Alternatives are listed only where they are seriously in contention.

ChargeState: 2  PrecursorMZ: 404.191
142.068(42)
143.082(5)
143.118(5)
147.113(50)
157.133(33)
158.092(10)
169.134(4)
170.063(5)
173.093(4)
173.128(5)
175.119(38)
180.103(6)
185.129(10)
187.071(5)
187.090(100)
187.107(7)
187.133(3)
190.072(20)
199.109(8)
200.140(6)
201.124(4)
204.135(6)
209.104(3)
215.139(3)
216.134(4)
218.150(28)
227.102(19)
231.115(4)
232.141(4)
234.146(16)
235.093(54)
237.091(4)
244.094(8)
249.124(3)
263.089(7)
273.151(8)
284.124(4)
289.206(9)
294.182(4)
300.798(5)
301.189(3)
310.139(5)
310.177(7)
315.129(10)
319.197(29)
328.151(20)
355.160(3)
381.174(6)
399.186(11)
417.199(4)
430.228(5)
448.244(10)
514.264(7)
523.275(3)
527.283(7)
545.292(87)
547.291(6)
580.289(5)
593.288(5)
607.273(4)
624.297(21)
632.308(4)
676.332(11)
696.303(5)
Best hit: MMPETAK
How sure: 0.99
Modified residues: none | Bond coverage: 6 of 6 | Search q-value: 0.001 | From protein: Glycine N-acyltransferase-like protein (Glyatl1, B1H250) | Protein positions: 134-140 | Precursor neutral mass: 806.367 Da | Cleavage: one end was not made by the enzyme
Peak labels: y1 147.11, y2-H2O 200.14, y2-NH3 201.12, y2 218.15, a2 235.09, b2 263.09, y5^2+ 273.15, y3-H2O 301.19, int PET-H2O 310.14, y3 319.20, int PET 328.15, int PETA 399.19, y4-H2O 430.23, y4 448.24, y5-H2O 527.28, y5 545.29, y6 676.33

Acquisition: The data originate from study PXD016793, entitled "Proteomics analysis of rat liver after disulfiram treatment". Origin (species): Rattus norvegicus. Sample details: strain: Sprague-Dawley; material: liver; treatment: disulfiram; dose: 100 mg/kg body weight; medium: standard diet; time: 12 weeks. enzyme=trypsin. Instrument and fragmentation method: Q Exactive, HCD.